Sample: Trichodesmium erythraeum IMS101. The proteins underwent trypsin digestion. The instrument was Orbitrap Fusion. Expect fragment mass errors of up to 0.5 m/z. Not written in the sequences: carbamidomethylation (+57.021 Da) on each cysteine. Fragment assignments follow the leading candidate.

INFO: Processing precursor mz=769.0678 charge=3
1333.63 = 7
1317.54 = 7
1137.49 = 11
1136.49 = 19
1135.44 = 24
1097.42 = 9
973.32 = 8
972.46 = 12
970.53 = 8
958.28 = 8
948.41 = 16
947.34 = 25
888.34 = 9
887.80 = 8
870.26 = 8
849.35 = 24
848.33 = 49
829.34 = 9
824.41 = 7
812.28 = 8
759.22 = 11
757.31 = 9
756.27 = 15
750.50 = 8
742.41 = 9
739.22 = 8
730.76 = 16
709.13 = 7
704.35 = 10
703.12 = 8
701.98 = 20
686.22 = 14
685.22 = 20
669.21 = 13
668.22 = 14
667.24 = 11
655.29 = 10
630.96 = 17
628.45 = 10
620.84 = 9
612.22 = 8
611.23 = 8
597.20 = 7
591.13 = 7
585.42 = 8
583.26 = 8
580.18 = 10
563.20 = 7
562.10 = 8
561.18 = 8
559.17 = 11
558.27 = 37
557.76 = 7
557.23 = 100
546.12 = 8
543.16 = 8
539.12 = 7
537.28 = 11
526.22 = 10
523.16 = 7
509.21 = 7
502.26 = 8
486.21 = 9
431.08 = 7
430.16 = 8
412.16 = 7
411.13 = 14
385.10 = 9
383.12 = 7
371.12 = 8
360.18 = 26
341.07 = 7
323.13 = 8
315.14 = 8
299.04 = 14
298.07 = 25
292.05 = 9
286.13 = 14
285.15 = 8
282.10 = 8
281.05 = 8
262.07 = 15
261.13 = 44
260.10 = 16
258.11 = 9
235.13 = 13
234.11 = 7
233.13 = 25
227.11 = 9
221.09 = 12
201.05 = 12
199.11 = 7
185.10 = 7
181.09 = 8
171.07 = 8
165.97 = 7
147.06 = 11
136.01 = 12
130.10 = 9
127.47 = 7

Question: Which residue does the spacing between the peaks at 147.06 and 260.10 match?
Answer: Between the peaks lies a gap of 113.04, matching leucine or isoleucine (L/I), for which the residue mass is 113.08.

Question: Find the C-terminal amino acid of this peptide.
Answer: Lysine, K.

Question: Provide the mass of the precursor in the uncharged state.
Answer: Computed: 2304.182 Da. Method: (m/z − 1.00728) × 3.

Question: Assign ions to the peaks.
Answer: 136.01 -> immonium Y; 147.06 -> y1; 233.13 -> a2; 260.10 -> y2; 261.13 -> b2; 360.18 -> b3; 371.12 -> y3-18; 526.22 -> b10-18(2+); 557.23 -> y5; 667.24 -> y12(2+) or y6-18; 668.22 -> y6-17; 685.22 -> y6; 848.33 -> y7; 849.35 -> y7 isotope; 947.34 -> y8; 948.41 -> y8 isotope; 972.46 -> b9; 1135.44 -> y10; 1136.49 -> y10 isotope; 1333.63 -> y12

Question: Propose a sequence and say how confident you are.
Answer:
  LFVLNSPSNPTGMVYQPAEIK [high, 99%]

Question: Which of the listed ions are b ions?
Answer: b2, b3 and b9.

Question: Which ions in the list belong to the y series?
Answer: y1, y2, y5, y6, y7, y8, y10 and y12.

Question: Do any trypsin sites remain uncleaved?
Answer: Zero.

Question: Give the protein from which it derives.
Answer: Aminotransferase (Tery_0293, Q119Q1), residues 166 to 186.